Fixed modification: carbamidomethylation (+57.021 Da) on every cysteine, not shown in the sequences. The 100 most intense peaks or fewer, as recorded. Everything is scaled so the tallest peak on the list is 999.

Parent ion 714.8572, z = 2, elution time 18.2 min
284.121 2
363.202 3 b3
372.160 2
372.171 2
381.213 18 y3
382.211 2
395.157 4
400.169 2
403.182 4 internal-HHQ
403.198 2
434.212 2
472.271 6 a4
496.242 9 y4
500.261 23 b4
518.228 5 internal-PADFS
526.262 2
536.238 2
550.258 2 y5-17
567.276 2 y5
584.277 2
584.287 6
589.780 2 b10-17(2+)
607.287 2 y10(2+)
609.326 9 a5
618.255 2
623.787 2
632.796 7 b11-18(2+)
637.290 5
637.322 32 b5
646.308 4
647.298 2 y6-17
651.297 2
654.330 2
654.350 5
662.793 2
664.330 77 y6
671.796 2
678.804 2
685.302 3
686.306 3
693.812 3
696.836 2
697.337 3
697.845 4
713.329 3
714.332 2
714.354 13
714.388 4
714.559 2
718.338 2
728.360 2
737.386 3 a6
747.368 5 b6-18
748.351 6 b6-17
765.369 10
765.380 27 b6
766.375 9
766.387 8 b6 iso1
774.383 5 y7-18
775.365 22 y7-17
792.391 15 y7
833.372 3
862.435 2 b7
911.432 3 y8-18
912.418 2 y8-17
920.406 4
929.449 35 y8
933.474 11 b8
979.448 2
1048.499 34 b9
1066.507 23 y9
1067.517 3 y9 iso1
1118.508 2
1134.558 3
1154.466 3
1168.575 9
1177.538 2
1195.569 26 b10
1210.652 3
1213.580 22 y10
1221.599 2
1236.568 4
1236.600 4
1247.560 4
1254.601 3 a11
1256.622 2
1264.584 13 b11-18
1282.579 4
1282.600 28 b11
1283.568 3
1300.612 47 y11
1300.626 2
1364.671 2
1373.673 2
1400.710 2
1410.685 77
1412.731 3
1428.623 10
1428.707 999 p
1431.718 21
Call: KSFHHQPADFSK
Match confidence: confident
Mods: none
Calculated monoisotopic mass: 1427.6946 Da
Mass error: +3.7 ppm
Matched intensity: 84%
Bond coverage: 11 of 11
Measured neutral mass: 1427.700 Da

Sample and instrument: The sample comes from Chryseobacterium nematophagum. Recorded for this sample: material: culture supernatant (secreted proteins); genotype: wild type; time: overnight culture; extract: TCA precipitation. Cleavage enzyme: trypsin. Mass spectrometer used: timsTOF HT.